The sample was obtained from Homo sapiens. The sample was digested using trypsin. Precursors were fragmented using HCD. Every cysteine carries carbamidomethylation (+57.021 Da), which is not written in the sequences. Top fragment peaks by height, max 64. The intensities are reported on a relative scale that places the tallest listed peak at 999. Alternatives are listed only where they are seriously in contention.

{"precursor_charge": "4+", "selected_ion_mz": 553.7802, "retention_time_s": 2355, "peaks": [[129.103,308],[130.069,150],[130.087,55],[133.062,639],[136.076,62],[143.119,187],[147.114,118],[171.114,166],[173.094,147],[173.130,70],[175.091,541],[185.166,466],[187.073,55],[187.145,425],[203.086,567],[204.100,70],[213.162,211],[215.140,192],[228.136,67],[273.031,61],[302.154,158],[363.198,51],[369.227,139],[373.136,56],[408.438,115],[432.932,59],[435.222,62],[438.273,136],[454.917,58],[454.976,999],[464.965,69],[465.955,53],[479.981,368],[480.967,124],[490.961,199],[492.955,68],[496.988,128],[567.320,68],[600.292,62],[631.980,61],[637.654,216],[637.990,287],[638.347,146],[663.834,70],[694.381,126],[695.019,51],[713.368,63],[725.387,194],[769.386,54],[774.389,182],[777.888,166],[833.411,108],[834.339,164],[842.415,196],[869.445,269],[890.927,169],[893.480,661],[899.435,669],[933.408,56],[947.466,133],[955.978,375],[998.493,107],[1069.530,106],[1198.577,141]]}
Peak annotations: 147.114 = y1 | 438.273 = y3 | 567.320 = y4 | 638.347 = y5 | 725.387 = y6 | 363.198 = y6 2+ | 869.445 = y8 | 435.222 = y8 2+ | 998.493 = y9 | 1069.530 = y10 | 1198.577 = y11 | 663.834 = y12 2+ | 713.368 = y13 2+ | 777.888 = y14 2+ | 842.415 = y15 2+ | 899.435 = y16 2+ | 955.978 = y17 2+ | 637.654 = y17 3+ | 203.086 = b2 | 302.154 = b3 | 129.103 = y1-H2O | 130.087 = y1-NH3 | 769.386 = y14-NH3 2+ | 833.411 = y15-H2O 2+ | 890.927 = y16-NH3 2+ | 947.466 = y17-NH3 2+ | 175.091 = a2 | 143.119 = internal AV-CO | 171.114 = internal AV | 185.166 = internal VL-CO | 187.073 = internal EG | 213.162 = internal VL | 228.136 = internal LN | 373.136 = internal NEQ[Deamidated] | 136.076 = Y immonium | 637.990 = y17 3+ isotope
Likeliest peptide: MAVLNEQ[Deamidated]VKEAEGSSAEYKK
How sure: probable, 95%
Theoretical neutral mass: 2211.0729 Da; Bond coverage: 16 of 19; Source protein: Nuclear autoantigenic sperm protein (NASP, P49321); Protein's organism: Homo sapiens; Observed mass: 2211.092 Da